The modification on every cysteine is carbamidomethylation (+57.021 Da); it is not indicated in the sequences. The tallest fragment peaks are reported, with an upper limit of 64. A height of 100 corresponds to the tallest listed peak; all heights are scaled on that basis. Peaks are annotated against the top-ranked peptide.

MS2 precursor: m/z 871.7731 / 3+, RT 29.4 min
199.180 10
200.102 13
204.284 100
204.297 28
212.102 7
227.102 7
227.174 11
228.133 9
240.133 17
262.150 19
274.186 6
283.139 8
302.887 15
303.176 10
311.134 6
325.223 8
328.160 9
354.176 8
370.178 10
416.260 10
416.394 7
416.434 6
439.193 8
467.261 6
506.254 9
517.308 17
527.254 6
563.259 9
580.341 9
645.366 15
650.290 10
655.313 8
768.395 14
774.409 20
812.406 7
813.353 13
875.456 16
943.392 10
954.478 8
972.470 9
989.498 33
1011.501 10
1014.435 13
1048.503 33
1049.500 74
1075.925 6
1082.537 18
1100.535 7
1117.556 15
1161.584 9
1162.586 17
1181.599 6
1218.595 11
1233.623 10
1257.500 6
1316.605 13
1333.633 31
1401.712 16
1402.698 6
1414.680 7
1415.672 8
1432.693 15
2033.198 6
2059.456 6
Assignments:
- 200.102: b2
- 228.133: GAV internal
- 303.176: y2
- 311.134: b4-NH3
- 328.160: b4
- 416.260: y3
- 517.308: y4
- 527.254: b6
- 645.366: y5
- 655.313: b8
- 768.395: b9
- 774.409: y6
- 875.456: y7
- 954.478: b10
- 972.470: y8-NH3
- 989.498: y8
- 1011.501: b11
- 1082.537: b12
- 1100.535: y9-NH3
- 1117.556: y9
- 1181.599: b13
- 1218.595: y10
- 1316.605: y11-NH3
- 1333.633: y11
- 1414.680: y12-H2O
- 1415.672: y12-NH3
- 1432.693: y12
Best hit: AQGAAQGAIWGAVVDTQNTEQTLQR
Assignment confidence: firm, 99%
Other possibilities: none
Modifications: none
Molecular formula: C110H177N35O39
Theoretical neutral mass: 2612.2943 Da
Error: +1.2 ppm
Matched intensity: 39%
Bonds covered: 19 of 24
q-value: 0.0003
From protein: Laminin subunit beta-2 (Lamb2, Q61292)
Location: 1618-1642
Observed mass: 2612.297 Da
Stretches of unproven order: A1-Q2, G3-A4, A5-Q6, G7-A8, Q24-R25

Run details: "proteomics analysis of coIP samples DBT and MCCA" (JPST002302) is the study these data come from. The material is from Mus musculus. Experimental condition: genotype: wild type; treatment: anti-MCCA antibody pull-down. The enzyme used for digestion was trypsin. Acquisition: HCD on Q Exactive.